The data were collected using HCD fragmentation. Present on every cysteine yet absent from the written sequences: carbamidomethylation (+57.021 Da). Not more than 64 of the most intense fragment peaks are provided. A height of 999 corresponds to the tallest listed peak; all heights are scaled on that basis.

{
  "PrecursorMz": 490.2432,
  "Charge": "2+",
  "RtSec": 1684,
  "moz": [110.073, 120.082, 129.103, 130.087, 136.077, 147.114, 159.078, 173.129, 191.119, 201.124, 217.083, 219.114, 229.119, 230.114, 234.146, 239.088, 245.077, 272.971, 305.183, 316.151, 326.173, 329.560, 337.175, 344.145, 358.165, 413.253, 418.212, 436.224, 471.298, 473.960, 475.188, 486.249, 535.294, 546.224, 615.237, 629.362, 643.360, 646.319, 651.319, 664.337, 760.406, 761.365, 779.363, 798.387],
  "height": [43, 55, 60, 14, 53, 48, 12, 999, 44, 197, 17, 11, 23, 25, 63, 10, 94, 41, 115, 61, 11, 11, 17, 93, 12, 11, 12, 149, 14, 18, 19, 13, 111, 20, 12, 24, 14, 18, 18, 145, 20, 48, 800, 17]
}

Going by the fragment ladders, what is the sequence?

The 2+ precursor ion, m/z 490.2432, has neutral mass 978.472 Da.

In the y series, reading runs from the C-terminus and begins at water plus a proton (19.018):
y1 147.114: +128.096 = K
y2 234.146: +87.032 = S
y3 305.183: +71.037 = A
y4 436.224: +131.041 = M
y5 535.294: +99.070 = V
y6 664.337: +129.043 = E
y7 779.363: +115.026 = D
From the final y ion to the whole peptide (MH+): 200.12 = possibly L/I + S, or T + V

b series, reading in from the N-terminus, initial value a proton (1.007):
b2 201.124: +200.117 = possibly L/I + S, or T + V
b3 316.151: +115.027 = D

From these steps alone: [200.117]DEVMASK.

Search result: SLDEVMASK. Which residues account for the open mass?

The gap of 200.117 is SL, calculated 200.116.
The peptide's calculated mass is 978.469 Da.

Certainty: secure, 99%
Identified fragments:
147.114 → y1+ +K
234.146 → y2+ +S
305.183 → y3+ +A
436.224 → y4+ +M
535.294 → y5+ +V
664.337 → y6+ +E
779.363 → y7+ +D
201.124 → b2+ +SL
316.151 → b3+ +D
129.103 → y1-H2O+
130.087 → y1-NH3+
418.212 → y4-H2O+
173.129 → a2+
159.078 → internal-AS
217.083 → internal-DE-CO
229.119 → internal-LD
245.077 → internal-DE
344.145 → internal-DEV
358.165 → internal-LDE
475.188 → internal-DEVM